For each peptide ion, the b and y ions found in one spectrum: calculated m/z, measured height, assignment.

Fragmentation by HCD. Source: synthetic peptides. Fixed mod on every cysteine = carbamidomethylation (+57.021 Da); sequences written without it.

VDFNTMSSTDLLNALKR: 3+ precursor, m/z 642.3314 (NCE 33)
```
175.1190 (34) (y1)
215.1026 (92) (b2)
244.1712 (2) (y4++)
301.1927 (9) (y5++)
303.2139 (20) (y2)
357.7347 (5) (y6++)
362.1711 (13) (b3)
414.2767 (9) (y7++)
416.2980 (19) (y3)
471.7902 (7) (y8++)
476.2140 (7) (b4)
487.3351 (27) (y4)
522.3140 (18) (y9++)
565.8300 (28) (y10++)
577.2617 (7) (b5)
601.3780 (84) (y5)
609.3461 (100) (y11++)
674.8663 (70) (y12++)
714.4621 (64) (y6)
725.3901 (73) (y13++)
782.4116 (53) (y14++)
827.5461 (40) (y7)
855.9458 (43) (y15++)
913.4593 (33) (y16++)
942.5731 (41) (y8)
1043.6207 (33) (y9)
1130.6528 (41) (y10)
1217.6848 (79) (y11)
1348.7253 (20) (y12)
1449.7729 (6) (y13)
```

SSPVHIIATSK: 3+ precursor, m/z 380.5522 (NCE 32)
```
147.1128 (77) (y1)
175.0713 (63) (b2)
234.1448 (56) (y2)
335.1925 (52) (y3)
385.2320 (100) (y7++)
406.2296 (66) (y4)
434.7662 (15) (y8++)
483.2926 (16) (y9++)
519.3137 (78) (y5)
632.3978 (62) (y6)
769.4567 (43) (y7)
868.5251 (5) (y8)
```

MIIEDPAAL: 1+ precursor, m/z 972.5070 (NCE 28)
```
203.1390 (6) (y2)
245.1318 (37) (b2)
274.1761 (2) (y3)
358.2159 (16) (b3)
371.2289 (100) (y4)
486.2558 (17) (y5)
487.2585 (10) (b4)
602.2854 (30) (b5)
615.2985 (3) (y6)
699.3382 (4) (b6)
770.3753 (18) (b7)
841.4124 (31) (b8)
```

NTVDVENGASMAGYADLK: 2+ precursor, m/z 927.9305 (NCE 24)
```
147.1128 (8) (y1)
216.0979 (43) (b2)
260.1969 (21) (y2)
315.1663 (21) (b3)
375.2238 (12) (y3)
430.1932 (46) (b4)
446.2609 (27) (y4)
529.2617 (21) (b5)
609.3243 (11) (y5)
658.3043 (18) (b6)
666.3457 (35) (y6)
737.3828 (33) (y7)
772.3472 (7) (b7)
820.3853 (9) (y16++)
868.4233 (14) (y8)
900.4058 (7) (b9)
955.4553 (47) (y9)
1026.4924 (19) (y10)
1083.5139 (57) (y11)
1189.5154 (4) (b12)
1197.5569 (82) (y12)
1326.5995 (100) (y13)
1425.6678 (24) (y14)
1540.6948 (83) (y15)
1639.7632 (12) (y16)
```

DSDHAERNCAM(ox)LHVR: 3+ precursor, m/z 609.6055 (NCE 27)
```
175.1190 (7) (y1)
411.2463 (5) (y3)
455.1521 (16) (b4)
524.3303 (6) (y4)
543.2069 (17) (b9++)
578.7255 (17) (b10++)
651.3137 (27) (y10++)
686.8323 (100) (y11++)
742.4028 (5) (y6)
755.3617 (27) (y12++)
777.3146 (6) (b13++)
812.8752 (20) (y13++)
```

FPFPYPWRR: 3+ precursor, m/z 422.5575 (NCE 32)
```
175.1190 (15) (y1)
245.1284 (15) (b2)
307.6797 (18) (y4++)
331.2201 (1) (y2)
389.2114 (9) (y5++)
392.1969 (1) (b3)
437.7378 (100) (y6++)
511.2720 (46) (y7++)
517.2994 (1) (y3)
559.7983 (23) (y8++)
614.3521 (17) (y4)
777.4155 (4) (y5)
874.4683 (7) (y6)
1021.5366 (1) (y7)
```

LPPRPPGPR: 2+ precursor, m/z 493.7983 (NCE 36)
```
175.1190 (95) (y1)
211.1441 (29) (b2)
262.1530 (6) (y5++)
388.7299 (17) (y7++)
437.2563 (100) (y8++)
464.2980 (9) (b4)
523.2987 (81) (y5)
776.4526 (39) (y7)
812.4777 (5) (b8)
```

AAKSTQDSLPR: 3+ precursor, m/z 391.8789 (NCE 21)
```
136.5895 (6) (y2++)
143.0815 (26) (b2)
175.1190 (9) (y1)
193.1315 (3) (y3++)
236.6475 (3) (y4++)
271.1765 (1) (b3)
272.1717 (99) (y2)
294.1610 (16) (y5++)
351.6745 (17) (b7++)
385.2558 (40) (y3)
395.1905 (10) (b8++)
408.7141 (1) (y7++)
451.7325 (1) (b9++)
452.2302 (1) (y8++)
459.2562 (12) (b5)
472.2878 (68) (y4)
516.2776 (64) (y9++)
551.7962 (43) (y10++)
587.3148 (100) (y5)
702.3417 (10) (b7)
715.3734 (2) (y6)
789.3737 (12) (b8)
816.4210 (1) (y7)
902.4578 (1) (b9)
903.4531 (5) (y8)
```

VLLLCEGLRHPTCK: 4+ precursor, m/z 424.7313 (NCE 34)
```
147.1128 (40) (y1)
213.1598 (25) (b2)
253.1256 (9) (y4++)
307.1435 (31) (y2)
408.1911 (10) (y3)
419.8658 (9) (y10+++)
484.7584 (18) (y8++)
505.2439 (32) (y4)
549.2797 (17) (y9++)
629.2950 (100) (y10++)
685.8370 (72) (y11++)
695.3872 (6) (b12++)
742.3790 (12) (y12++)
968.5095 (8) (y8)
1097.5520 (6) (y9)
```

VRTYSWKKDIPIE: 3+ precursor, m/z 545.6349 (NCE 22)
```
148.0604 (58) (y1)
261.1445 (4) (y2)
358.1973 (14) (y3)
397.2032 (4) (b6++)
421.7527 (2) (y7++)
471.2813 (2) (y4)
582.8116 (6) (b9++)
607.3198 (4) (b5)
639.3537 (45) (b10++)
687.8801 (14) (b11++)
714.4033 (2) (y6)
744.4221 (100) (b12++)
793.3992 (4) (b6)
921.4941 (2) (b7)
```

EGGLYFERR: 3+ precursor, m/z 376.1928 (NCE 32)
```
166.1137 (18) (y2++)
175.1190 (21) (y1)
187.0713 (1) (b2)
230.6350 (3) (y3++)
244.0928 (1) (b3)
304.1692 (30) (y4++)
331.2201 (6) (y2)
385.7008 (100) (y5++)
442.2429 (15) (y6++)
460.2627 (3) (y3)
470.7536 (22) (y7++)
499.2643 (20) (y8++)
607.3311 (4) (y4)
667.3086 (1) (b6)
770.3944 (1) (y5)
```

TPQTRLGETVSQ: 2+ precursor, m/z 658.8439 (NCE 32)
```
147.0764 (52) (y1)
199.1077 (7) (b2)
234.1084 (100) (y2)
327.1663 (2) (b3)
333.1768 (3) (y3)
377.7140 (1) (b7++)
434.2245 (2) (y4)
442.2352 (17) (b8++)
492.7591 (19) (b9++)
542.2933 (5) (b10++)
584.3151 (9) (b5)
585.8093 (4) (b11++)
608.3200 (8) (y11++)
697.3992 (4) (b6)
733.3727 (1) (y7)
754.4206 (4) (b7)
883.4632 (24) (b8)
889.4738 (4) (y8)
984.5109 (31) (b9)
990.5214 (12) (y9)
1083.5793 (32) (b10)
1118.5801 (12) (y10)
1170.6113 (14) (b11)
1215.6328 (2) (y11)
```

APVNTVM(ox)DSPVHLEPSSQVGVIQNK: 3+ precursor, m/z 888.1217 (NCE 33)
```
147.1128 (27) (y1)
169.0972 (100) (b2)
261.1557 (39) (y2)
268.1656 (27) (b3)
382.2085 (16) (b4)
389.2143 (21) (y3)
502.2984 (43) (y4)
578.8196 (9) (y11++)
632.8032 (30) (b12++)
643.3409 (9) (y12++)
658.3882 (33) (y6)
689.3452 (12) (b13++)
753.8665 (19) (b14++)
757.4567 (10) (y7)
768.4125 (20) (y14++)
866.4730 (12) (y16++)
909.9891 (13) (y17++)
1041.0203 (11) (y19++)
1059.5793 (10) (y10)
1090.5544 (13) (y20++)
1127.5402 (13) (b11)
1156.6321 (82) (y11)
1285.6747 (50) (y12)
1398.7587 (22) (y13)
```